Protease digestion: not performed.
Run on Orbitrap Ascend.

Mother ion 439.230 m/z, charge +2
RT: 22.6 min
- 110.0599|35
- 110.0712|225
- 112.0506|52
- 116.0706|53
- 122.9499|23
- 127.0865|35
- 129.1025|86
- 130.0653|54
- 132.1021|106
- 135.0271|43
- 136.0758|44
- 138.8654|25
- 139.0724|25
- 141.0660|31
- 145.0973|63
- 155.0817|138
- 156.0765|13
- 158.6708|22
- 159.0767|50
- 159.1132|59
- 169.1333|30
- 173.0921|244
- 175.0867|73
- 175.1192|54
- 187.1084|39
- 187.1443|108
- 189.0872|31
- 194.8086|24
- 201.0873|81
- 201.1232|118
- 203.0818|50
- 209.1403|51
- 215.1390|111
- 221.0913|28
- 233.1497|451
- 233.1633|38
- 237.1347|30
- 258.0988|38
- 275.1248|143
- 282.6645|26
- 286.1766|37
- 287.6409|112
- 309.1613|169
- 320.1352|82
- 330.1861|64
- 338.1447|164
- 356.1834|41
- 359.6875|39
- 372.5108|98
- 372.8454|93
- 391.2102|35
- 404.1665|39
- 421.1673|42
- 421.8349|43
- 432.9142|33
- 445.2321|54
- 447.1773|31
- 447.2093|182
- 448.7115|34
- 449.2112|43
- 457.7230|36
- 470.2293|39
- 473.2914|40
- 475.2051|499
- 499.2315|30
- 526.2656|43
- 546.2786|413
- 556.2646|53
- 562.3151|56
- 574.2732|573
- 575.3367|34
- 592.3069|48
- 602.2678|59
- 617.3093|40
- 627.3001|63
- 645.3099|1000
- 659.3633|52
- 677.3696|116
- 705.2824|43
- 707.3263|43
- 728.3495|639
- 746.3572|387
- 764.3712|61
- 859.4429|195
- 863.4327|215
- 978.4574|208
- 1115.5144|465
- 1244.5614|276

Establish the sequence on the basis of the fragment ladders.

The precursor is at m/z 439.230, its charge is 2+, and its neutral mass is 876.445 Da.

The y ions, taken from the C-terminus, build up from water plus a proton (19.018):
y1 132.1021: +113.0843 = L/I
y2 233.1497: +101.0476 = T
y? 677.3696: +444.2199 = a gap of unknown composition
From the final y ion to the whole peptide (MH+): 200.08 = a mass that would fit A + E

b-ion ladder, read starting at the N-terminus, from a single proton (1.007):
b2 201.0873: +200.0800 = a mass that would fit A + E, or C + P
b3 338.1447: +137.0574 = H
b4 475.2051: +137.0604 = H
b5 574.2732: +99.0681 = V
b6 645.3099: +71.0367 = A
b7 746.3572: +101.0473 = T
Mass difference, last b ion to MH+ minus H2O: 113.08 = L/I

That gives {200.0800}HHVATL; these steps do not settle the rest. Mass does not tell L from I, so L stands for either.

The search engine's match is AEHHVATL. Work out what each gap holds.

The gap of 200.0800 is AE, calculated 200.080.
Its calculated mass is 876.445 Da, and the precursor gives 876.445.

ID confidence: 0.99
Ions assigned: b6 at 645.3099; b7-H2O at 728.3495; b5 at 574.2732; b4 at 475.2051; y2 at 233.1497; a5 at 546.2786; b7 at 746.3572; a2 at 173.0921; imm H at 110.0712; a4 at 447.2093; b3 at 338.1447; internal HH at 275.1248; y6 at 677.3696; b5(2+) at 287.6409; y2-H2O at 215.1390; y1 at 132.1021; b3-H2O at 320.1352; b2 at 201.0873; y6-H2O(2+) at 330.1861; b6-H2O at 627.3001; internal HHVA at 445.2321; b5-H2O at 556.2646; y6-H2O at 659.3633; internal HV-CO at 209.1403; internal EHH at 404.1665; y3-H2O at 286.1766; internal HV at 237.1347